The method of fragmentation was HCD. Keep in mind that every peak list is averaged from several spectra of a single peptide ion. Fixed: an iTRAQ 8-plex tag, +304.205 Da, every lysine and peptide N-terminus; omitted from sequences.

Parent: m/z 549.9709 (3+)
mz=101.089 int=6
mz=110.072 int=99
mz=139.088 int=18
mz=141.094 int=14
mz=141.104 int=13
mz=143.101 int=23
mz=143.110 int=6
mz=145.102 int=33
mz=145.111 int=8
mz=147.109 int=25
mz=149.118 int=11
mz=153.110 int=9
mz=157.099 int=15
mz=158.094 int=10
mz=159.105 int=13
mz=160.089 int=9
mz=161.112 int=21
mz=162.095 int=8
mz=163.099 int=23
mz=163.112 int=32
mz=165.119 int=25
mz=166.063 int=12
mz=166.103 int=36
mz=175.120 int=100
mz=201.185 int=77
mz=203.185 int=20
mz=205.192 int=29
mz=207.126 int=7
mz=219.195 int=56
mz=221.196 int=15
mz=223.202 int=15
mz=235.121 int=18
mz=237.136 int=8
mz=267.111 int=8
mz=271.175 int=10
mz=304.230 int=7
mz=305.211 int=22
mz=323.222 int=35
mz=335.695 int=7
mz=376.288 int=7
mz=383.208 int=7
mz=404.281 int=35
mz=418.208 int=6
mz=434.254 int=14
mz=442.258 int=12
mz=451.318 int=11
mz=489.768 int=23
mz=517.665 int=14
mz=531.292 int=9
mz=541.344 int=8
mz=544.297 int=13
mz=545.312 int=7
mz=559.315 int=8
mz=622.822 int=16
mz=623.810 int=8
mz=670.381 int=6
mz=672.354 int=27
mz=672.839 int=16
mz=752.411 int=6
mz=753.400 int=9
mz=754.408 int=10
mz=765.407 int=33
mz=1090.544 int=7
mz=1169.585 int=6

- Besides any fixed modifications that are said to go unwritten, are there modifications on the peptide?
  No, nothing to report.

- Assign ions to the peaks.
  110.07 is H immonium, 158.09 is y(1)-NH3, 175.12 is y(1), 271.18 is b(2)^2, 305.21 is tag ion, 335.70 is b(3)^2, 376.29 is a(1), 383.21 is y(6)^2, 404.28 is b(1), 418.21 is y(3), 442.26 is b(5)^2, 489.77 is y(8)^2, 531.29 is y(4), 541.34 is b(2), 544.30 is precursor-NH3^3, 559.32 is b(7)^2, 622.82 is y(10)^2, 670.38 is b(3), 765.41 is y(6), 1090.54 is y(9)-NH3

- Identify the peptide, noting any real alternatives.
  VHEGRPHIQDR
Confidence: 99%